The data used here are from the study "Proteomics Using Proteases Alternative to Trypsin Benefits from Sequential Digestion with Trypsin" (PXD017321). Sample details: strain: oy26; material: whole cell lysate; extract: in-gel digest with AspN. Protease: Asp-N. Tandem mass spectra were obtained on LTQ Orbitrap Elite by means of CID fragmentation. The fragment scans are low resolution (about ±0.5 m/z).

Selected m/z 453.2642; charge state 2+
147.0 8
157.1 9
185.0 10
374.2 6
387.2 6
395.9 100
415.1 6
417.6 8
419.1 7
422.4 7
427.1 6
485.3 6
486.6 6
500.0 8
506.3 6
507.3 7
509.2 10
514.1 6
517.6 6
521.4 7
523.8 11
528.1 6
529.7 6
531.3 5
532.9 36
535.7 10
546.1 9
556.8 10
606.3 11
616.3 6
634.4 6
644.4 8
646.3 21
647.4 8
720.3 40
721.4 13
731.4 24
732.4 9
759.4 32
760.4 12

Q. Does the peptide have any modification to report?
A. Nope.

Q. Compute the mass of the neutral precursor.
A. Evaluating 2 × (m/z − 1.00728) gives 904.514 Da.

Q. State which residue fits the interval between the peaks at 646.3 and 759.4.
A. The gap is 113.1, which matches leucine or isoleucine (L/I), residue mass 113.1.

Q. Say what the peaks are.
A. 147.0 y1 +K; 374.2 y4 +GGI; 521.4 y5 +F; 634.4 y6 +L; 395.9 y7²⁺ +R; 646.3 b6; 759.4 b7 +I; 616.3 y6-H2O; 731.4 a7; 647.4 b6+i; 760.4 b7+i

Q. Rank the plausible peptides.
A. DRLFGGIK
Estimated confidence: very strong, 99%
Other possibilities: none in contention

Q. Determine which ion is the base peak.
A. m/z 395.9 represents y7²⁺, namely the last 7 residues (RLFGGIK), charge 2+.

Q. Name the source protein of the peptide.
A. Glutathione reductase (pgr1, P78965), residues 335 to 342.

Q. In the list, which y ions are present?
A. y1, y4, y5, y6 and y7.